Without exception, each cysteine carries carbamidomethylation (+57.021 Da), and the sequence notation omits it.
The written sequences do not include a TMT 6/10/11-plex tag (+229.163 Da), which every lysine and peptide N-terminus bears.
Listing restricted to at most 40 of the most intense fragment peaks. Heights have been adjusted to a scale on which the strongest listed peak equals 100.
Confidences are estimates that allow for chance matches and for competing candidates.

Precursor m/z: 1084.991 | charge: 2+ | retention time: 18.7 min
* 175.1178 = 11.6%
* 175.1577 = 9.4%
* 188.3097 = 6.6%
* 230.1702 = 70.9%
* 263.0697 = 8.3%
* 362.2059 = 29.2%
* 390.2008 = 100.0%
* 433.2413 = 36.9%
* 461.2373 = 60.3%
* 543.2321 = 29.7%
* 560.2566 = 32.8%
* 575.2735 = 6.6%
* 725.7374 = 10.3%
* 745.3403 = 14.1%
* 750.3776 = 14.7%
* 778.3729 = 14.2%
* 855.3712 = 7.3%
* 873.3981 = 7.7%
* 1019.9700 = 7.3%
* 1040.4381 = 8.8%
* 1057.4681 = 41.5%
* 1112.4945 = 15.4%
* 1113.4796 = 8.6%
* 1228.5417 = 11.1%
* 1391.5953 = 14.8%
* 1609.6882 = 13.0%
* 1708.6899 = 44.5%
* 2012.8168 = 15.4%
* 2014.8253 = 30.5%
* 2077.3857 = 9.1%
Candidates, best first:
- CAPGYYGNPSQGQPCQR, probability 0.99
Matched intensity: 76%; Backbone bonds with an ion: 9 of 16; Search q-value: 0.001; Taxon: Homo sapiens; Precursor neutral mass: 2167.967 Da; Residues whose order the peaks leave open: P3-Y5, G7-N8, P9-S10, G12-Q13, P14-Q16
Fragment assignments: 175.1178 y1, 230.1702 tag ion, 362.2059 a1, 390.2008 b1, 433.2413 a2, 461.2373 b2, 543.2321 y4-NH3, 560.2566 y4, 745.3403 y6, 750.3776 a5, 778.3729 b5, 873.3981 y7, 1040.4381 y9-NH3, 1057.4681 y9, 1112.4945 b8, 1228.5417 y11, 1391.5953 y12, 1609.6882 b13

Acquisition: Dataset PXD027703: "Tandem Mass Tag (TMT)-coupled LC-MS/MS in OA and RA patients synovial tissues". organism=Homo sapiens. The sample: run type: fraction series; material: synovial tissue; mixed groups: rheumatoid arthritis pools and osteoarthritis pools; extract: high pH reversed-phase peptide fraction. The protein sample was treated with trypsin for digestion. Fragmentation by HCD; spectra measured on Q Exactive.